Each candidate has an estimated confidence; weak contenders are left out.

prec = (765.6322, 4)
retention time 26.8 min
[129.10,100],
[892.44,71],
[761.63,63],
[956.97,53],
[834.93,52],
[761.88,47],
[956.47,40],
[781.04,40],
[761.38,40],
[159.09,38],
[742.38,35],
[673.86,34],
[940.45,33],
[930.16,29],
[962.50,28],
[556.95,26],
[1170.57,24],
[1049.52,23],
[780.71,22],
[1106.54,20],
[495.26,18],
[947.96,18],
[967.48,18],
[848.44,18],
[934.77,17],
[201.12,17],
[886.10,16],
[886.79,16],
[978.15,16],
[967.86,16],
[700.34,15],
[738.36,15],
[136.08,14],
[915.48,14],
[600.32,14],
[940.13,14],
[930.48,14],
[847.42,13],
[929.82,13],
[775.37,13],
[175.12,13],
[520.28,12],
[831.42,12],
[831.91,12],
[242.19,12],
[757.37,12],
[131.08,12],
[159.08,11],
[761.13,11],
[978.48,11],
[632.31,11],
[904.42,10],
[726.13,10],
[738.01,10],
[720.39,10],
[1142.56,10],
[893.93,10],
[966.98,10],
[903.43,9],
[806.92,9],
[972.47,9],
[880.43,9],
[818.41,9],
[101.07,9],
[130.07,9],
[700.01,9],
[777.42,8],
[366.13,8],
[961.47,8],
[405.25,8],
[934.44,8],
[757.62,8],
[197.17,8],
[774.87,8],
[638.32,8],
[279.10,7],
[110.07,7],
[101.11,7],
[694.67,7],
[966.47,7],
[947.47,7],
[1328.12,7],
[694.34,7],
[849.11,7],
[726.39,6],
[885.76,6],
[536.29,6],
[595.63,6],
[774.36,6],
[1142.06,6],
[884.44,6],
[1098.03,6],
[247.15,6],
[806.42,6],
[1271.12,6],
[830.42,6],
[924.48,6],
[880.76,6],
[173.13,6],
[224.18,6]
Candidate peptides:
1. KLYDSLGANWQDGQHFQRPPGFENVR | high
Precursor mass error: +6.5 ppm
Cleavages seen: 18 of 25
Protein match: Molecular chaperone DnaJ (C3Y92_06820, A0A4V0YQN9)
Protein positions: 66-91
Annotated peaks: {"imm Q": 101.07, "a1": 101.11, "imm H": 110.07, "imm Y": 136.08, "imm W": 159.09, "SL-CO internal": 173.13, "y1": 175.12, "SL internal": 201.12, "b2-H2O": 224.18, "b2": 242.19, "YD internal": 279.10, "YDS internal": 366.13, "b3": 405.25, "y12^3": 495.26, "b4": 520.28, "y9^2": 536.29, "y14^3": 556.95, "y10^2": 600.32, "y11^2": 673.86, "y17^3": 700.01, "y17^3+i": 700.34, "b6": 720.39, "y18^3": 738.01, "y12^2": 742.38, "parent-H2O^4": 761.13, "parent-NH3^4": 761.38, "parent-NH3^4+i": 761.63, "parent-NH3^4+2i": 761.88, "b7": 777.42, "y20^3": 780.71, "y20^3+i": 781.04, "y13^2": 806.42, "y13^2+i": 806.92, "y7": 818.41, "b8-NH3": 831.42, "y14^2": 834.93, "y22^3": 847.42, "b8": 848.44, "y23^3": 885.76, "y15^2": 892.44, "y8": 915.48, "y24^3": 940.13, "y16-H2O^2": 947.47, "y16-NH3^2": 947.96, "y16^2": 956.47, "y16^2+i": 956.97, "b9": 962.50, "y17^2": 1049.52, "y18-NH3^2": 1098.03, "y18^2": 1106.54, "y19^2": 1142.06, "y19^2+i": 1142.56, "y20^2": 1170.57, "y23^2": 1328.12}

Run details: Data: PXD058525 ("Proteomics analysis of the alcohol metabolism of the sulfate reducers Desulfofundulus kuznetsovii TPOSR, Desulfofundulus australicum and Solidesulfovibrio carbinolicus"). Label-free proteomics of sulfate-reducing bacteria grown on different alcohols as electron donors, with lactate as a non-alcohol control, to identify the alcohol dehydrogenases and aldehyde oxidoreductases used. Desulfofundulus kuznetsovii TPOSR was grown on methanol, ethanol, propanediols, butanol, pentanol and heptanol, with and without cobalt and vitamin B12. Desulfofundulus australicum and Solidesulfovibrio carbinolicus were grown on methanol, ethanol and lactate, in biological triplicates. Digest: trypsin. Fragmentation by HCD; spectra measured on Orbitrap Exploris 480.